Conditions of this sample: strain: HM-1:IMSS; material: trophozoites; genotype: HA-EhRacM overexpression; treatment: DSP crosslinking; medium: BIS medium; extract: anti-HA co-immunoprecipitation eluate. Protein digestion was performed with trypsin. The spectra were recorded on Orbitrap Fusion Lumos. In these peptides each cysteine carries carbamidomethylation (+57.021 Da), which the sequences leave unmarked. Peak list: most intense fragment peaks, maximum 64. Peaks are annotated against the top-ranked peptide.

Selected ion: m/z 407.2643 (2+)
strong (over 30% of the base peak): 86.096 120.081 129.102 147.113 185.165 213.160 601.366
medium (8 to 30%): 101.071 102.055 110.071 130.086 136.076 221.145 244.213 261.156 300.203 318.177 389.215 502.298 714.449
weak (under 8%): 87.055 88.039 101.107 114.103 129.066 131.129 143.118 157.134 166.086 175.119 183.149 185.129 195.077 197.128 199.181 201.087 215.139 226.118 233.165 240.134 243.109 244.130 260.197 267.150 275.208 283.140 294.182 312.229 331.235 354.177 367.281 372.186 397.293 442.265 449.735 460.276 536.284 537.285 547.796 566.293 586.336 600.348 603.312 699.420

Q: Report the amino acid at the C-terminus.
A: K (lysine).

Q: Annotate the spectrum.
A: y1+ = 147.113, y2+ = 261.156, y3+ = 318.177, y4+ = 389.215, y5+ = 502.298, y6+ = 601.366, y7+ = 714.449, b2+ = 213.160, b3+ = 312.229, y1-H2O+ = 129.102, y1-NH3+ = 130.086, y2-NH3+ = 244.130, y4-NH3+ = 372.186, a2+ = 185.165, int. AG-CO = 101.071, int. AG = 129.066, int. LA-CO = 157.134, int. LA = 185.129, int. AGN = 243.109, L/I immonium = 86.096, N immonium = 87.055, K immonium = 101.107

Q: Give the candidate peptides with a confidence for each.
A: {"VLVLAGNK": 0.99}

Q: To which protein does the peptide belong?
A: Rab family GTPase (EHI_059670, B1N3J0), residues 662 to 669.

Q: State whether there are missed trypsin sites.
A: Count: 0.

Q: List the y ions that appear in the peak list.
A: y1, y2, y3, y4, y5, y6 and y7.

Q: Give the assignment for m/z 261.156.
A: The ion y2+ accounts for m/z 261.156: the last 2 residues (NK), charge 1+.